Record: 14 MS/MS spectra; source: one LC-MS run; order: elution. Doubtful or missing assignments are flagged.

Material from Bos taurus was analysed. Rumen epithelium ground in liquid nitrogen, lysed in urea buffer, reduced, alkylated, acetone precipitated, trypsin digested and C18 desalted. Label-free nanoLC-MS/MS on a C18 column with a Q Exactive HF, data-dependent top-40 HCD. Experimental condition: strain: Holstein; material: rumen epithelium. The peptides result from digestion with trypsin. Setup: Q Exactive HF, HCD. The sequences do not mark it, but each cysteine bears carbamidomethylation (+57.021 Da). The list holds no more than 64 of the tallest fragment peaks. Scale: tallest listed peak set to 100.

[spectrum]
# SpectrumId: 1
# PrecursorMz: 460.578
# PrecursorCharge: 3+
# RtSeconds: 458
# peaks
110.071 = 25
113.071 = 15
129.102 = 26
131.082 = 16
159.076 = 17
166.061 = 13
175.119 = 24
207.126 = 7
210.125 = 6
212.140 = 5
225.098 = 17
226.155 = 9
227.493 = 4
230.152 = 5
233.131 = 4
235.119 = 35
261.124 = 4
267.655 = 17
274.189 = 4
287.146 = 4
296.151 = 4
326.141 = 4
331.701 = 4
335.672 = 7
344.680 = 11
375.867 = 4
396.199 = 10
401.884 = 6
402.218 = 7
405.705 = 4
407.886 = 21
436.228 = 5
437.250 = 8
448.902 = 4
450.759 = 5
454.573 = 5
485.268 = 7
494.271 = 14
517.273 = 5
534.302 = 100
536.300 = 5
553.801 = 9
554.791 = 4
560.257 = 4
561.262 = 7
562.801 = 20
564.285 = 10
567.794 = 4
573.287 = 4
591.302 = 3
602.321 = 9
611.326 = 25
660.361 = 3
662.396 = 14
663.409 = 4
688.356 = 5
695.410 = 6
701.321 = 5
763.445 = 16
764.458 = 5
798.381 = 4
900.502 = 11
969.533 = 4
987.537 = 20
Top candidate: GTPHSHTKPYVR
Confidence: very strong, 99%
Backbone bonds with an ion: 10 of 11
Peak identities: 175.119: y1; 274.189: y2; 437.250: y3; 534.302: y4; 267.655: y4 2+; 662.396: y5; 331.701: y5 2+; 763.445: y6; 900.502: y7; 450.759: y7 2+; 987.537: y8; 494.271: y8 2+; 562.801: y9 2+; 611.326: y10 2+; 407.886: y10 3+; 159.076: b2; 517.273: y4-NH3; 969.533: y8-H2O; 485.268: y8-H2O 2+; 553.801: y9-H2O 2+; 602.321: y10-H2O 2+; 131.082: a2; 454.573: parent-H2O 3+; 207.126: int PH-CO; 225.098: int HS; 226.155: int KP; 235.119: int PH; 261.124: int PY; 560.257: int PHSHT; 688.356: int PHSHTK; 110.071: immonium H

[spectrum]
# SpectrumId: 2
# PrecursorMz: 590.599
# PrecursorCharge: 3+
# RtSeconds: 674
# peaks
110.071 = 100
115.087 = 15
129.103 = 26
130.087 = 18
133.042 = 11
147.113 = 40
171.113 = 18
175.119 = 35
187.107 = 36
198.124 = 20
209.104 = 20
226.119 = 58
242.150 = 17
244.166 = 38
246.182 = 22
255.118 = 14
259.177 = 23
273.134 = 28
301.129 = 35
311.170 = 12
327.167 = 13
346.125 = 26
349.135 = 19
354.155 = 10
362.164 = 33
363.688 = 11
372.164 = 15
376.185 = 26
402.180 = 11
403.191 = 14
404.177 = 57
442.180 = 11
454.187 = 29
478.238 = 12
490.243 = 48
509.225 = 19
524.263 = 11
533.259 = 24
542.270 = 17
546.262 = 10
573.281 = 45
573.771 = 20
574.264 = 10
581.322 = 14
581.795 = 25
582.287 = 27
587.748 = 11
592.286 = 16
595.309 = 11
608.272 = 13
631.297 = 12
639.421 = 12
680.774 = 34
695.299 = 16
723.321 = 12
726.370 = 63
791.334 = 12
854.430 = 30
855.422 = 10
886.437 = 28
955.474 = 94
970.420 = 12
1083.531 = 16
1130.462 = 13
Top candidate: VATATGHCGAFSGSDSSR as its M+2 isotope
Confidence: moderate, 70%
Peak identities: 175.119: y1; 608.272: y6; 695.299: y7; 970.420: y10; 1130.462: y11; 171.113: b2; 244.166: a3; 110.071: immonium H; 133.042: immonium C(cam)

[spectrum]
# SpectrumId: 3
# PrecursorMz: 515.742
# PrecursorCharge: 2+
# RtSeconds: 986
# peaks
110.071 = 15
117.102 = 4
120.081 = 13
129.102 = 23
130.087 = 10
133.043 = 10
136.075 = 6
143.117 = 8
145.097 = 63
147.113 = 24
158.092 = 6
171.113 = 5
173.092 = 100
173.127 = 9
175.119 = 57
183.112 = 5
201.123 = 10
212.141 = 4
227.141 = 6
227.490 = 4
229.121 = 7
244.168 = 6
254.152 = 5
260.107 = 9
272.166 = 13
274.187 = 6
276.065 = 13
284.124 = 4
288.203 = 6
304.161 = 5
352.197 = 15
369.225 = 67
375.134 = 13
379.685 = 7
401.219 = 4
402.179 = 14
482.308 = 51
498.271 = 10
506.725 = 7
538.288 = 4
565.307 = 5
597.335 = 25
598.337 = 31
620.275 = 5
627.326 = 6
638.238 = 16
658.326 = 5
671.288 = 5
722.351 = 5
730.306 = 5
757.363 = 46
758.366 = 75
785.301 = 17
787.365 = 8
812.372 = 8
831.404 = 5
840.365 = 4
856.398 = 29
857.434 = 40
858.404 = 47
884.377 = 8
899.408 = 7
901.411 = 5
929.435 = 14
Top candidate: TAAENEFVK, carrying a sodium ion in place of a proton (+21.982 Da) at an undetermined site
Confidence: strong, 90%
Peak identities: 147.113: y1; 658.326: y5; 787.365: y6; 858.404: y7; 929.435: y8; 173.092: b2; 638.238: b6; 785.301: b7; 884.377: b8; 129.102: y1-H2O; 130.087: y1-NH3; 145.097: a2; 120.081: immonium F

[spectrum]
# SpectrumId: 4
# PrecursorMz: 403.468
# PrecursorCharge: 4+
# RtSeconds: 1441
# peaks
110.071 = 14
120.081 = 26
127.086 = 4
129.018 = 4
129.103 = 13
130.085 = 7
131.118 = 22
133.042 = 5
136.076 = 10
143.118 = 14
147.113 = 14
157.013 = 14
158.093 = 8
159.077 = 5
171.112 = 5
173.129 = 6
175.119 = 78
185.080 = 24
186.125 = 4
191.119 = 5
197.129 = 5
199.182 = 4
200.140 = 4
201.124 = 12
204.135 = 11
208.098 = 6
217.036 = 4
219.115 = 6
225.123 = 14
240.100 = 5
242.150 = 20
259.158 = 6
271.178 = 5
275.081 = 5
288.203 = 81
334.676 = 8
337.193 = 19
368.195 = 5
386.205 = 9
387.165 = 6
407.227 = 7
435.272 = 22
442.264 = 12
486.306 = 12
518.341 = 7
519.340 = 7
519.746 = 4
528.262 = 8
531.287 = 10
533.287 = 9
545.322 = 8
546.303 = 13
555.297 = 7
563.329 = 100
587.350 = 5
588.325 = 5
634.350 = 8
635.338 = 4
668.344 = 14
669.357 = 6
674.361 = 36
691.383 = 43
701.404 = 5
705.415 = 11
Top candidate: KLEALCNIHENIR as its M+1 isotope
Confidence: very strong, 99%
Backbone bonds with an ion: 6 of 12
Peak identities: 175.119: y1; 288.203: y2; 531.287: y4; 668.344: y5; 334.676: y5 2+; 528.262: y8 2+; 442.264: b4; 158.093: y1-NH3; 271.178: y2-NH3; 519.746: y8-NH3 2+; 110.071: immonium H; 133.042: immonium C(cam)

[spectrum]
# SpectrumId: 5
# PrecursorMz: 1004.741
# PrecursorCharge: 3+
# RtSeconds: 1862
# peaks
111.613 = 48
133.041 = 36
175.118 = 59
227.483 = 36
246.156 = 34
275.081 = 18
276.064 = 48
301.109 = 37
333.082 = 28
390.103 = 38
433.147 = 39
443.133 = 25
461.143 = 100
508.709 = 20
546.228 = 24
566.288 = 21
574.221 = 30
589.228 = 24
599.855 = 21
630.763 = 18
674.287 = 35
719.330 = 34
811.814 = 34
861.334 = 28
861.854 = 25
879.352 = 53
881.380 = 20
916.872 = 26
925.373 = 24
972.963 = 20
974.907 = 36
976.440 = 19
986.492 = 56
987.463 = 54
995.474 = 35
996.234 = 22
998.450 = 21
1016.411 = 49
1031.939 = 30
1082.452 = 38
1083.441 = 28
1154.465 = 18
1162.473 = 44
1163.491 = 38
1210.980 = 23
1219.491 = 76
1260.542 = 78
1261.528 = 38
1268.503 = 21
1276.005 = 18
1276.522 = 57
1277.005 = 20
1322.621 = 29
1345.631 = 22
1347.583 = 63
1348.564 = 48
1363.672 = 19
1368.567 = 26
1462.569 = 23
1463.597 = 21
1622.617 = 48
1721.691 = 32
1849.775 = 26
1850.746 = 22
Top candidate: CDGGAINCTNVQVCDSPFHCSQEEAR as its M+1 isotope
Confidence: strong, 85%
Other contenders: CDGGAIN[Deamidated]CTNVQVCDSPFHCSQEEAR (very weak, 15%)
A deamidated peptide is hard to tell from a heavier isotope of the unmodified one.
Backbone bonds with an ion: 20 of 25
Peak identities (top candidate): 175.118: y1; 246.156: y2; 719.330: y6; 879.352: y7; 1016.411: y8; 508.709: y8 2+; 1163.491: y9; 1260.542: y10; 630.763: y10 2+; 1347.583: y11; 674.287: y11 2+; 1462.569: y12; 1622.617: y13; 811.814: y13 2+; 1721.691: y14; 861.334: y14 2+; 1849.775: y15; 925.373: y15 2+; 974.907: y16 2+; 1031.939: y17 2+; 1082.452: y18 2+; 1219.491: y20 2+; 1368.567: y24 2+; 276.064: b2; 333.082: b3; 390.103: b4; 461.143: b5; 574.221: b6; 1162.473: b11; 916.872: y15-NH3 2+; 1210.980: y20-NH3 2+; 443.133: b5-H2O; 133.041: a1; 433.147: a5; 546.228: a6; 275.081: int NC

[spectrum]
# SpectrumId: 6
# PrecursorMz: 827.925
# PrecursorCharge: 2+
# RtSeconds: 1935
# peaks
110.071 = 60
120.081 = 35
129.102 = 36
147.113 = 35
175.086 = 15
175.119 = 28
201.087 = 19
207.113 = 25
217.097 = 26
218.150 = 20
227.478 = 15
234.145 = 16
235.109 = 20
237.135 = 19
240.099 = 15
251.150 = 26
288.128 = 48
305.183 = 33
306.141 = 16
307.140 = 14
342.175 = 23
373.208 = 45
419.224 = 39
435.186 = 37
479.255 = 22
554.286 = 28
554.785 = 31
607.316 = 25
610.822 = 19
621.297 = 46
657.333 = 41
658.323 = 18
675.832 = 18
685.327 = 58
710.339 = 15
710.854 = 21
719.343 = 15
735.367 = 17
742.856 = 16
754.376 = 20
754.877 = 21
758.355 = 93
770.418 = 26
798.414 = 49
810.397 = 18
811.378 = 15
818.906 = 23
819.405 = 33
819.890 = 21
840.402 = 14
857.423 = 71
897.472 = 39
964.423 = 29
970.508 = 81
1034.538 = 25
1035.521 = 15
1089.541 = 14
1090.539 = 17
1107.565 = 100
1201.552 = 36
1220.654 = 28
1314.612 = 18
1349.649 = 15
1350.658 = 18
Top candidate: FSAELHLVHW[Oxidation]NSAK
Confidence: strong, 90%
Backbone bonds with an ion: 13 of 13
Peak identities: 147.113: y1; 218.150: y2; 305.183: y3; 419.224: y4; 621.297: y5; 758.355: y6; 857.423: y7; 970.508: y8; 1107.565: y9; 554.286: y9 2+; 1220.654: y10; 610.822: y10 2+; 754.376: y13 2+; 235.109: b2; 306.141: b3; 435.186: b4; 685.327: b6; 798.414: b7; 897.472: b8; 1034.538: b9; 1350.658: b11; 675.832: b11 2+; 719.343: b12 2+; 754.877: b13 2+; 129.102: y1-H2O; 840.402: y7-NH3; 1089.541: y9-H2O; 1090.539: y9-NH3; 217.097: b2-H2O; 710.339: b12-H2O 2+; 207.113: a2; 657.333: a6; 770.418: a7; 818.906: parent-H2O 2+; 819.405: parent-NH3 2+; 201.087: int AE; 237.135: int VH; 251.150: int LH; 110.071: immonium H; 120.081: immonium F; 554.785: y9 2+ iso1

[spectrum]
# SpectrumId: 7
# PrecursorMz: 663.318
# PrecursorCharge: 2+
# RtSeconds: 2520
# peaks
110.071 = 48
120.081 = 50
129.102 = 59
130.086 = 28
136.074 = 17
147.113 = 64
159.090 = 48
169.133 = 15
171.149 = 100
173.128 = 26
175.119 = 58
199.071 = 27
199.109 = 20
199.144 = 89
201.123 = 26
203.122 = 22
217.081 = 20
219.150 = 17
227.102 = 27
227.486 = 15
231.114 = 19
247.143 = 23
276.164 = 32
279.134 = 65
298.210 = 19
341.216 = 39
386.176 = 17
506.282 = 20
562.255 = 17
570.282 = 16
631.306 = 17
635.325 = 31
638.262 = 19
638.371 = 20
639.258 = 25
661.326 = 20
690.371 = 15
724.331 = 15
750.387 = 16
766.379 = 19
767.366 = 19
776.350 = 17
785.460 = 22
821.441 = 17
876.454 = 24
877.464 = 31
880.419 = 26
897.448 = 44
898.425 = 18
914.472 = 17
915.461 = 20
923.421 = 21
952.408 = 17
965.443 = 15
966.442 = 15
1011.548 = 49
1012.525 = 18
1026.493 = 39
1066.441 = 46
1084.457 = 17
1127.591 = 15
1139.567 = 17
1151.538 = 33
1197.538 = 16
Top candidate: ADLEMQIENLK + a sodium ion in place of a proton (+21.982 Da) (site open)
Confidence: strong, 90%
Peak identities: 147.113: y1; 897.448: y7; 1026.493: y8; 1139.567: y9; 570.282: y9 2+; 952.408: b8; 1066.441: b9; 129.102: y1-H2O; 130.086: y1-NH3; 880.419: y7-NH3

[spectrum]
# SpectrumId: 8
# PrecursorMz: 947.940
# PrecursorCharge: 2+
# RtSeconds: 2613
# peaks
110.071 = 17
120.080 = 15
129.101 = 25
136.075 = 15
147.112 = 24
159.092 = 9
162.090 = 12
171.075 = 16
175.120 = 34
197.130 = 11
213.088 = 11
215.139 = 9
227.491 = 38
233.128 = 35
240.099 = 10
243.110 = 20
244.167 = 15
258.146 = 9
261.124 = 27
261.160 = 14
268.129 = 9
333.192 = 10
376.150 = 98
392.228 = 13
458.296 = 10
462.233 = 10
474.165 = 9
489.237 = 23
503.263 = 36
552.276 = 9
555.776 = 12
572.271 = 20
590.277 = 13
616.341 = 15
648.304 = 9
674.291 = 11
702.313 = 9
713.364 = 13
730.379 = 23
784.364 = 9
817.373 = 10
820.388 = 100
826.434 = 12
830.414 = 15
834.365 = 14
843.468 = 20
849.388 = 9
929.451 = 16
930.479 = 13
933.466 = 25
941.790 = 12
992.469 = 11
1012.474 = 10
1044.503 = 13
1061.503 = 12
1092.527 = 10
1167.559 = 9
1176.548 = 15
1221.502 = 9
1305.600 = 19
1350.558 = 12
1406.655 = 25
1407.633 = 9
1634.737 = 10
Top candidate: [Delta:H(2)C(2)]-YADLTEDQLPSCESLK
Confidence: strong, 85%
Backbone bonds with an ion: 9 of 15
Peak identities: 147.112: y1; 820.388: y7; 933.466: y8; 1176.548: y10; 1305.600: y11; 1406.655: y12; 1634.737: y14; 261.124: b2; 376.150: b3; 489.237: b4; 590.277: b5; 834.365: b7; 129.101: y1-H2O; 1044.503: y9-NH3; 243.110: b2-H2O; 572.271: b5-H2O; 162.090: a1; 233.128: a2; 197.130: int LT-H2O; 215.139: int LT; 474.165: int PSCE; 136.075: immonium Y

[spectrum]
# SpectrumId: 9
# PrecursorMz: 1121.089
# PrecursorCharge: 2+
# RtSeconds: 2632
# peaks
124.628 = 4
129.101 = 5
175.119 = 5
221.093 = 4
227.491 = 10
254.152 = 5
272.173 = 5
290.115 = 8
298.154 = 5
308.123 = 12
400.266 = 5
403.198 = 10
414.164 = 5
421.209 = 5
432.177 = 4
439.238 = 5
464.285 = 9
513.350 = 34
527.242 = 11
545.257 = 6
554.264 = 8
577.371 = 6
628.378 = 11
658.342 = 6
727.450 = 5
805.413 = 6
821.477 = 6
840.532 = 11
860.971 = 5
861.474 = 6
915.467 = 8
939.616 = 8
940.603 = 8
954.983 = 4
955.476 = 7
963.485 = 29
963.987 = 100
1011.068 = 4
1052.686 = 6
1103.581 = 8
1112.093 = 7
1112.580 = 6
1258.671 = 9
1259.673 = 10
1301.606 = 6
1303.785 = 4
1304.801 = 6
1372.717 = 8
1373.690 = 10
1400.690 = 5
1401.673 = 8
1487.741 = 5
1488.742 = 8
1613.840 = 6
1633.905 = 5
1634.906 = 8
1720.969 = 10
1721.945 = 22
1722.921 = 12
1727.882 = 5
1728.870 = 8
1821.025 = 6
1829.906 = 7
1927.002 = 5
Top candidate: GYSLVSGGTDN[Deamidated]HLVLVDLRPK
Confidence: very weak, 30%
Other contenders: GYSLVSGGTDNHLVLVDLRPK as its M+1 isotope (very weak, 5%)
A deamidated peptide is hard to tell from a heavier isotope of the unmodified one.
Peak identities (top candidate): 400.266: y3; 513.350: y4; 628.378: y5; 727.450: y6; 840.532: y7; 939.616: y8; 1052.686: y9; 1634.906: y15; 1721.945: y16; 861.474: y16 2+; 1821.025: y17; 1011.068: y19 2+; 221.093: b2; 308.123: b3; 421.209: b4; 1401.673: b14; 1613.840: b16; 1728.870: b17; 290.115: b3-H2O; 403.198: b4-H2O; 1112.093: parent-H2O 2+; 1112.580: parent-NH3 2+

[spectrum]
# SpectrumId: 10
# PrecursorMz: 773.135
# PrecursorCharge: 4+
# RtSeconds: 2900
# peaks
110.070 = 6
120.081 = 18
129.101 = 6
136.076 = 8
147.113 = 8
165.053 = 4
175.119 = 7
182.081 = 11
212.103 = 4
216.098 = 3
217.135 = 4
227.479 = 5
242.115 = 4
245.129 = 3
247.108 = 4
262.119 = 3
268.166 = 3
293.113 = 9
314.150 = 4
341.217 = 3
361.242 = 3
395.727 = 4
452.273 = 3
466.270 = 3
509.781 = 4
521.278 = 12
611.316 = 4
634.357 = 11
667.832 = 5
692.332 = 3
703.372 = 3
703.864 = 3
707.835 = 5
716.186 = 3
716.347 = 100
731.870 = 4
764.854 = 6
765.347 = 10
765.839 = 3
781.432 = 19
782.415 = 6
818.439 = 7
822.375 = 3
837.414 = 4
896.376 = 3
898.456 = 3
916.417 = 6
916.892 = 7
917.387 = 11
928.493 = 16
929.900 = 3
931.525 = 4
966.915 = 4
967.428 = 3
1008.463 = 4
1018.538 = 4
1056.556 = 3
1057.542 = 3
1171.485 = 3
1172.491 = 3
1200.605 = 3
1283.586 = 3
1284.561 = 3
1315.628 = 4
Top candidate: LKHEGPGVLSMANAGPNTN[Deamidated]GSQFFICTIK
Confidence: strong, 85%
Backbone bonds with an ion: 15 of 28
Peak identities: 147.113: y1; 361.242: y3; 521.278: y4; 634.357: y5; 781.432: y6; 928.493: y7; 1056.556: y8; 1200.605: y10; 1315.628: y11; 818.439: b8; 931.525: b9; 466.270: b9 2+; 509.781: b10 2+; 703.372: b14 2+; 731.870: b15 2+; 837.414: b17 2+; 129.101: y1-H2O; 212.103: int GPG; 110.070: immonium H; 120.081: immonium F

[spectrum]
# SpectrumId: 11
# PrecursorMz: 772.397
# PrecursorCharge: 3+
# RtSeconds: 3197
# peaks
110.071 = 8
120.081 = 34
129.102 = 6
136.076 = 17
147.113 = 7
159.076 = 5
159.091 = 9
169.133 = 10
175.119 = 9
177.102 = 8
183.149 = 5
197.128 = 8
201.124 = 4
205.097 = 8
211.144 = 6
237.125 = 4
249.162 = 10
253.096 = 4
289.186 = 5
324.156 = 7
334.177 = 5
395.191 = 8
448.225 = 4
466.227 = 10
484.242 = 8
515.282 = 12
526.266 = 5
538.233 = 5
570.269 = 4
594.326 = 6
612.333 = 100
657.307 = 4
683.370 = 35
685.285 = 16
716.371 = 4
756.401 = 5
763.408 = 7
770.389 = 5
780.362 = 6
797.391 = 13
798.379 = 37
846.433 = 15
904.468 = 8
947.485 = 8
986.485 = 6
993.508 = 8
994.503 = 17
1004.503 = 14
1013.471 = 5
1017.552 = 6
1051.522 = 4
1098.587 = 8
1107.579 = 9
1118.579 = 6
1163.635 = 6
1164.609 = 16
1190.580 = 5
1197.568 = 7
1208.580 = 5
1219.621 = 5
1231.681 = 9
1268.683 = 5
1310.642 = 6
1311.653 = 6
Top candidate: LN[Deamidated]DGHFIPVLGFGTYAPPEAAK
Confidence: strong, 95%
Backbone bonds with an ion: 15 of 21
Peak identities: 147.113: y1; 289.186: y3; 515.282: y5; 612.333: y6; 683.370: y7; 846.433: y8; 947.485: y9; 1004.503: y10; 1208.580: y12; 538.233: b5; 685.285: b6; 798.379: b7; 448.225: b8 2+; 994.503: b9; 1107.579: b10; 1164.609: b11; 1311.653: b12; 129.102: y1-H2O; 594.326: y6-H2O; 986.485: y10-H2O; 1190.580: y12-H2O; 780.362: b7-H2O; 201.124: a2; 159.076: int GT; 169.133: int PV-CO; 177.102: int GF-CO; 183.149: int IP-CO; 197.128: int PV; 205.097: int GF; 211.144: int IP; 324.156: int PPE; 395.191: int APPE; 466.227: int PPEAA; 110.071: immonium H; 120.081: immonium F; 136.076: immonium Y

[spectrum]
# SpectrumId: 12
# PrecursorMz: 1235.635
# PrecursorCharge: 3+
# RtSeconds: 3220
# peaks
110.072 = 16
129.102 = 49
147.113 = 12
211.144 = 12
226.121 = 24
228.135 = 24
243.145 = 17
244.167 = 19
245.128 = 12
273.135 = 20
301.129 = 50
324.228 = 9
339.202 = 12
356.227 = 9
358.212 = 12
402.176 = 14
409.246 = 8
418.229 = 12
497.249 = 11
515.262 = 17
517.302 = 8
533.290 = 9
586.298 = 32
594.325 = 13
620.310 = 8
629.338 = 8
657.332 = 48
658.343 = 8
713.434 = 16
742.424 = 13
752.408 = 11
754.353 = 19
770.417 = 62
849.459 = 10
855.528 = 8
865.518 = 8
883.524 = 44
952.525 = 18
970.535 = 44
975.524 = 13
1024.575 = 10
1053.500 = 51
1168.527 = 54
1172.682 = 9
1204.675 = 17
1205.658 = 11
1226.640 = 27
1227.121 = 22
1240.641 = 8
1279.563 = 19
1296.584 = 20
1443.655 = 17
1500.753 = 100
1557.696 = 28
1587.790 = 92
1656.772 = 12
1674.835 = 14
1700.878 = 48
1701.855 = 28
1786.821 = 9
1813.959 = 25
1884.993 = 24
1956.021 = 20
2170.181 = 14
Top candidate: LNKPFIFDTKPLIVQYEVNFQN[Deamidated]GIECGGAYVK as its M+2 isotope
Confidence: strong, 90%
Backbone bonds with an ion: 15 of 31
Peak identities: 147.113: y1; 409.246: y3; 594.325: y6; 754.353: y7; 1053.500: y10; 1168.527: y11; 1296.584: y12; 1443.655: y13; 1557.696: y14; 1656.772: y15; 228.135: b2; 356.227: b3; 713.434: b6; 975.524: b8; 1204.675: b10; 129.102: y1-H2O; 1279.563: y12-NH3; 339.202: b3-NH3; 324.228: int PLI; 358.212: int PFI; 620.310: int PFIFD

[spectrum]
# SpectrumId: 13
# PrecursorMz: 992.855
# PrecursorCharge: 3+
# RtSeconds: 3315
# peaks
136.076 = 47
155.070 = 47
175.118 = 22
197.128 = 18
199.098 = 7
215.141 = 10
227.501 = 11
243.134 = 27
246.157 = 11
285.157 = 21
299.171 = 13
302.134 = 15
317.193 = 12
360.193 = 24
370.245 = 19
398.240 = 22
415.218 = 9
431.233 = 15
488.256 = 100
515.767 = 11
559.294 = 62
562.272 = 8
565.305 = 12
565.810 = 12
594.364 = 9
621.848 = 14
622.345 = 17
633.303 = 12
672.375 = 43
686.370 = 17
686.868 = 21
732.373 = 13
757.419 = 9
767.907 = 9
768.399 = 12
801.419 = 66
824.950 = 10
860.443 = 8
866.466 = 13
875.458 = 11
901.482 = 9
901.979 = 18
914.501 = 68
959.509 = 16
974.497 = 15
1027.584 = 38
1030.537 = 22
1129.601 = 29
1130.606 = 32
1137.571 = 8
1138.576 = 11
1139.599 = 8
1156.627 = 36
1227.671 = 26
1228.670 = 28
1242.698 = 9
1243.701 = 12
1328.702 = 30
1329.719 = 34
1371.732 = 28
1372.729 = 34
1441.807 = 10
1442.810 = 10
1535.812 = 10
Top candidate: IGVGAPVYMAAVLEYLTAEILELAGNAAR as its M+1 isotope
Confidence: moderate, 65%
Peak identities: 175.118: y1; 246.157: y2; 317.193: y3; 431.233: y4; 488.256: y5; 559.294: y6; 672.375: y7; 801.419: y8; 914.501: y9; 1027.584: y10; 1156.627: y11; 1227.671: y12; 1328.702: y13; 1441.807: y14; 398.240: b5; 594.364: b7; 757.419: b8; 959.509: b10; 1030.537: b11; 1129.601: b12; 1242.698: b13; 1371.732: b14; 1139.599: y11-NH3; 370.245: a5; 197.128: int PV; 243.134: int LE; 285.157: int GVGA; 302.134: int TAE; 360.193: int PVY; 415.218: int LTAE; 562.272: int PVYMA; 633.303: int PVYMAA; 136.076: immonium Y; 1130.606: b12 iso1; 1228.670: y12 iso1; 1243.701: b13 iso1; 1372.729: b14 iso1; 1442.810: y14 iso1

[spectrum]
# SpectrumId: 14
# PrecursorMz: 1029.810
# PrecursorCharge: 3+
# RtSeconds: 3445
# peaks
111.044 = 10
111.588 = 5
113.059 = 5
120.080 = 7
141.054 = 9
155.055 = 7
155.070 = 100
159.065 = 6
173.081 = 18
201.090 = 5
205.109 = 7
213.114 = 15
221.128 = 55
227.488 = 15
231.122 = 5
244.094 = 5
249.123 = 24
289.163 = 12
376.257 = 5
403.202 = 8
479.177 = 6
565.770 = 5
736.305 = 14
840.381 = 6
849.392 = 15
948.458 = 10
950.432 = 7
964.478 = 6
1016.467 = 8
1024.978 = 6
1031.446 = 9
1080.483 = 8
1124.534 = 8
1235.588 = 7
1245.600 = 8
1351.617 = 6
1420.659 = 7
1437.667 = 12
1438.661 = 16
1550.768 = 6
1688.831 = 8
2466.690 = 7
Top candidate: TFYDAELAQMQ[Deamidated]THISDTSVVLSMDNNR
Confidence: moderate, 65%
Peak identities: 289.163: y2; 403.202: y3; 736.305: y6; 849.392: y7; 948.458: y8; 1235.588: y11; 1437.667: y13; 1550.768: y14; 1024.978: y18 2+; 1124.534: y20 2+; 1245.600: y22 2+; 249.123: b2; 840.381: b7; 1420.659: y13-NH3; 1016.467: y18-NH3 2+; 1080.483: y19-NH3 2+; 221.128: a2; 201.090: int AE; 479.177: int YDAE; 120.080: immonium F; 1438.661: y13 iso1